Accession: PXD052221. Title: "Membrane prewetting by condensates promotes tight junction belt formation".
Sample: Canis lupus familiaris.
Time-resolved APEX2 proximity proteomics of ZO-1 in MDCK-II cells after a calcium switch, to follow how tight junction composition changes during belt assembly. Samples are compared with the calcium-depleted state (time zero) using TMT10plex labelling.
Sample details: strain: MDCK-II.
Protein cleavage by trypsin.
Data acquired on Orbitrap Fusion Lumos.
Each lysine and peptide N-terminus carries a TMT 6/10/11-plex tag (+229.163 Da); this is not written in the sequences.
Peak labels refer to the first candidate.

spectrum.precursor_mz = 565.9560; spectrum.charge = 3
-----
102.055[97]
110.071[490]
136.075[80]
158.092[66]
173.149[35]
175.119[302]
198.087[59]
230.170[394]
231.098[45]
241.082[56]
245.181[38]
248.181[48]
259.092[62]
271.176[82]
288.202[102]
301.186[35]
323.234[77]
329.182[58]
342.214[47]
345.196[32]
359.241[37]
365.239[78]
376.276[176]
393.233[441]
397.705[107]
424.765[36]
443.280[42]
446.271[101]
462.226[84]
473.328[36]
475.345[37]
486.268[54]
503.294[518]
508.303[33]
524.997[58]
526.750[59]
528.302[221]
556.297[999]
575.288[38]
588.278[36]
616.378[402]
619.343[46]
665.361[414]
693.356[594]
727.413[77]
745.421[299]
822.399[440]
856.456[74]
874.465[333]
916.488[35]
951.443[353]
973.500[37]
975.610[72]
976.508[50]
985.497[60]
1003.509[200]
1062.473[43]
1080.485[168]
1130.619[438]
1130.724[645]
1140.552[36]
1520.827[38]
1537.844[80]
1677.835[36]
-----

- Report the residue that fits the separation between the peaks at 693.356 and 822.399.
  The spacing comes out at 129.043. That corresponds to glutamate (E), residue mass 129.043.

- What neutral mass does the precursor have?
  Applying (m/z − 1.00728) × 3 yields 1694.846 Da.

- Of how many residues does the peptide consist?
  12 amino acid residues.

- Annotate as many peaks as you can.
  175.119 -> y1 | 288.202 -> y2 | 359.241 -> y3 | 446.271 -> y4 | 503.294 -> y5 | 616.378 -> y6 | 745.421 -> y7 | 874.465 -> y8 | 1003.509 -> y9 | 393.233 -> b1 | 556.297 -> b2 | 693.356 -> b3 | 822.399 -> b4 | 951.443 -> b5 | 1080.485 -> b6 | 158.092 -> y1-NH3 | 271.176 -> y2-NH3 | 342.214 -> y3-NH3 | 486.268 -> y5-NH3 | 727.413 -> y7-H2O | 856.456 -> y8-H2O | 985.497 -> y9-H2O | 1062.473 -> b6-H2O | 588.278 -> b7-H2O^2 | 365.239 -> a1 | 528.302 -> a2 | 665.361 -> a3 | 231.098 -> internal EE-CO | 241.082 -> internal EE-H2O | 259.092 -> internal EE | 329.182 -> internal LGSA | 102.055 -> immonium E | 110.071 -> immonium H | 136.075 -> immonium Y | 230.170 -> cleaved tag

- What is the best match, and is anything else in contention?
  YYHEEELGSALR
Match probability: 99%

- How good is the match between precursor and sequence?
  The deviation from the calculated m/z of 565.9562 is -0.3 ppm.

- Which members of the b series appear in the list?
  b1, b2, b3, b4, b5 and b6.